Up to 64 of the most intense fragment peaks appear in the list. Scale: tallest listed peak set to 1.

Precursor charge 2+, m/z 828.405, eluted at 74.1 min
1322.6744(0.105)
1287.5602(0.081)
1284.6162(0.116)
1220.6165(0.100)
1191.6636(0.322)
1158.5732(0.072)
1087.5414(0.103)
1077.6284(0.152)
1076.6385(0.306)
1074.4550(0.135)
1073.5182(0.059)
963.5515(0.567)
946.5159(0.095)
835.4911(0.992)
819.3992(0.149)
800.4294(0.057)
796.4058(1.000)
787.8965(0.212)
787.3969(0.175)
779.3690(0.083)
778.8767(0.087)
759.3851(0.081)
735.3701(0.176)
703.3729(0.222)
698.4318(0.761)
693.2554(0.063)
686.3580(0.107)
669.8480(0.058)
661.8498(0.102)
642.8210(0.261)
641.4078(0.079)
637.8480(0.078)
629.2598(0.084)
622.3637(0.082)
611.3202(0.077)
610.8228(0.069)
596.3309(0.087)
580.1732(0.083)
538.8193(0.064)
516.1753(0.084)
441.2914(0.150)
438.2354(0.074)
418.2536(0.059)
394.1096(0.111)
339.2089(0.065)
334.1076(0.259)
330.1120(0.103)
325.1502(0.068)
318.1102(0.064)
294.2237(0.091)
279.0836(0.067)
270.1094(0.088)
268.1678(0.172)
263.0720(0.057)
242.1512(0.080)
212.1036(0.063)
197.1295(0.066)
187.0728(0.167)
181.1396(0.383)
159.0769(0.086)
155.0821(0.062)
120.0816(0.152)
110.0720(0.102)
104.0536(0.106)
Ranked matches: {"GEM[Oxidation]MDLQHGSLFLR[Label:13C(6)]": "low, 55%", "GEMM[Oxidation]DLQHGSLFLR[Label:13C(6)]": "low, 40%"}
Too few site-determining ions to place the modification firmly.
Protein: L-lactate dehydrogenase A chain (LDHA, P00338)
Position in protein: 60-73
Organism: Homo sapiens
Measured neutral mass: 1654.795 Da
Peak labels (first sequence):
1322.6744(0.105) "y_11"
1287.5602(0.081) "unknown"
1284.6162(0.116) "unknown"
1220.6165(0.100) "unknown"
1191.6636(0.322) "y_10"
1158.5732(0.072) "unknown"
1087.5414(0.103) "unknown"
1077.6284(0.152) "unknown"
1076.6385(0.306) "y_9"
1074.4550(0.135) "unknown"
1073.5182(0.059) "unknown"
963.5515(0.567) "y_8"
946.5159(0.095) "y_8-NH3"
835.4911(0.992) "y_7"
819.3992(0.149) "p-H2O++"
800.4294(0.057) "unknown"
796.4058(1.000) "p-CH4SO++"
787.8965(0.212) "unknown"
787.3969(0.175) "unknown"
779.3690(0.083) "unknown"
778.8767(0.087) "unknown"
759.3851(0.081) "unknown"
735.3701(0.176) "y_12++"
703.3729(0.222) "y_12-CH4SO++"
698.4318(0.761) "y_6"
693.2554(0.063) "b_6"
686.3580(0.107) "unknown"
669.8480(0.058) "unknown"
661.8498(0.102) "y_11++"
642.8210(0.261) "unknown"
641.4078(0.079) "y_5"
637.8480(0.078) "unknown"
629.2598(0.084) "b_6-CH4SO"
622.3637(0.082) "unknown"
611.3202(0.077) "unknown"
610.8228(0.069) "unknown"
596.3309(0.087) "y_10++"
580.1732(0.083) "b_5"
538.8193(0.064) "y_9++"
516.1753(0.084) "b_5-CH4SO"
441.2914(0.150) "y_3"
438.2354(0.074) "unknown"
418.2536(0.059) "y_7++"
394.1096(0.111) "int. M[Oxidation]MD"
339.2089(0.065) "unknown"
334.1076(0.259) "b_3"
330.1120(0.103) "unknown"
325.1502(0.068) "unknown"
318.1102(0.064) "unknown"
294.2237(0.091) "y_2"
279.0836(0.067) "int. M[Oxidation]M"
270.1094(0.088) "b_3-CH4SO"
268.1678(0.172) "unknown"
263.0720(0.057) "unknown"
242.1512(0.080) "int. LQ"
212.1036(0.063) "unknown"
197.1295(0.066) "unknown"
187.0728(0.167) "b_2"
181.1396(0.383) "y_1"
159.0769(0.086) "a_2"
155.0821(0.062) "unknown"
120.0816(0.152) "F immonium"
110.0720(0.102) "H immonium"
104.0536(0.106) "M immonium"

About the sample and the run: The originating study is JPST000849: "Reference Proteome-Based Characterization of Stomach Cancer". Origin (species): Homo sapiens. Experimental condition: strain: SNU-16; material: cells; health: stomach cancer; fraction: fraction 6. The peptides come from proteins digested with trypsin. Fragmentation was carried out by HCD, with Q Exactive as the instrument.